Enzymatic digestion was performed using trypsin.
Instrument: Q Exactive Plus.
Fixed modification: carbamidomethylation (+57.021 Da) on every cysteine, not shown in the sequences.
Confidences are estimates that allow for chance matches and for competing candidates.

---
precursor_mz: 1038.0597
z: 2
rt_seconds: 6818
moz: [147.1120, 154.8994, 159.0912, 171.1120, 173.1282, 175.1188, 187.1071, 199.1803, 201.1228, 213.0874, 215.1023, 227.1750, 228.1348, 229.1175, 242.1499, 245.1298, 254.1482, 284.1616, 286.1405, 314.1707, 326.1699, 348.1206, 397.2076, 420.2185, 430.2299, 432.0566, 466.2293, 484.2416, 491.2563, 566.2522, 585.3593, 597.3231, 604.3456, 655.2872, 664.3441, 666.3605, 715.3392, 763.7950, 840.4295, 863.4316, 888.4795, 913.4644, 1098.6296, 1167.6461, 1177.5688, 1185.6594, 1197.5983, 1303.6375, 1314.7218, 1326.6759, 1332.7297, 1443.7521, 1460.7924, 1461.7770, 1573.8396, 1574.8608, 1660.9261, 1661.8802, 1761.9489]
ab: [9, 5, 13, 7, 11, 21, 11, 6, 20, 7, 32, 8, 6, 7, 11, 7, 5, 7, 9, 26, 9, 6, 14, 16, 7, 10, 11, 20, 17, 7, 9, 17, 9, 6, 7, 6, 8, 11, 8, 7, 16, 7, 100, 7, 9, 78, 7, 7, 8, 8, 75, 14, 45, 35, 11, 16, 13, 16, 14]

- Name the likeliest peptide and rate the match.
  DVVTSLQFSPLGNLLASASR [99%]

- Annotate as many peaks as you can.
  {"y1": 175.1188, "y4": 420.2185, "y5": 491.2563, "y6": 604.3456, "y9": 888.4795, "y11": 1098.6296, "y12": 1185.6594, "y13": 1332.7297, "y14": 1460.7924, "y16": 1660.9261, "y17": 1761.9489, "b2": 215.1023, "b3": 314.1707, "y12-18": 1167.6461, "y13-18": 1314.7218, "y14-17": 1443.7521, "b4-18": 397.2076, "b5-18": 484.2416, "b6-18": 597.3231, "a2": 187.1071, "int. LG": 171.1120, "int. VT-28": 173.1282, "int. LL-28": 199.1803, "int. VT": 201.1228, "int. LL": 227.1750, "int. NL": 228.1348, "int. LQ": 242.1499, "int. TSLQ": 430.2299}

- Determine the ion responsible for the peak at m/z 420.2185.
  At m/z 420.2185: y4, corresponding to the last 4 residues (SASR), charge 1+.